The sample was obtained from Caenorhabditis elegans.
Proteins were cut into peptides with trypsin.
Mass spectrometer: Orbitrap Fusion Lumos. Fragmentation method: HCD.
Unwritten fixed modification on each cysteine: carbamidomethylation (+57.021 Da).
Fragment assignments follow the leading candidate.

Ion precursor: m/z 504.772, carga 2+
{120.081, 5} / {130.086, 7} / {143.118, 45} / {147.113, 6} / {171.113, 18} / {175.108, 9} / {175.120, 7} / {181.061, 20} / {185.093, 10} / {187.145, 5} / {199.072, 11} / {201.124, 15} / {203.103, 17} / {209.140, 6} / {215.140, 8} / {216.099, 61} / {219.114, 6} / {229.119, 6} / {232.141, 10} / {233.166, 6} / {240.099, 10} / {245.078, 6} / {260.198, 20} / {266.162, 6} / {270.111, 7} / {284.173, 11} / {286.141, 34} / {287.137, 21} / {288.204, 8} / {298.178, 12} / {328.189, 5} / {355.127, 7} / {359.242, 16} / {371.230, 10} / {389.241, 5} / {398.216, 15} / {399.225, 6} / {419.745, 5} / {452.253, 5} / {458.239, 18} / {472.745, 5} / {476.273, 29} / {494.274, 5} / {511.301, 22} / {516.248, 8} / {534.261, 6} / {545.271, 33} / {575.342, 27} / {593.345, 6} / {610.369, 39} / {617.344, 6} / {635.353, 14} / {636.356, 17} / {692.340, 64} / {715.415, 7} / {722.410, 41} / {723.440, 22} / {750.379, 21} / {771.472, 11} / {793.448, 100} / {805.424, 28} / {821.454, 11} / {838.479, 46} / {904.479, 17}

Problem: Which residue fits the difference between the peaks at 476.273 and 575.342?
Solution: Here the gap is 99.069, a match for valine (V) with its residue mass of 99.068.

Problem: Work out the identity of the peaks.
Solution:
mz,ion
147.113,y1
260.198,y2
389.241,y3
476.273,y4
575.342,y5
722.410,y6
793.448,y7
216.099,b2
287.137,b3
130.086,y1-NH3
371.230,y3-H2O
904.479,y8-NH3
452.253,y8-H2O^2+
199.072,b2-NH3
270.111,b3-NH3
516.248,b5-NH3
120.081,immonium F

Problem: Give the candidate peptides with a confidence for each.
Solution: SQAFVSELK, probability 99%
Further peaks fit a co-eluting peptide: GIDIVLNHK (2+, m/z 504.80): b2 171.113, y2 284.173, b3 286.141, y3 398.216, b4 399.225, y4 511.301, y5 610.369, y7 838.479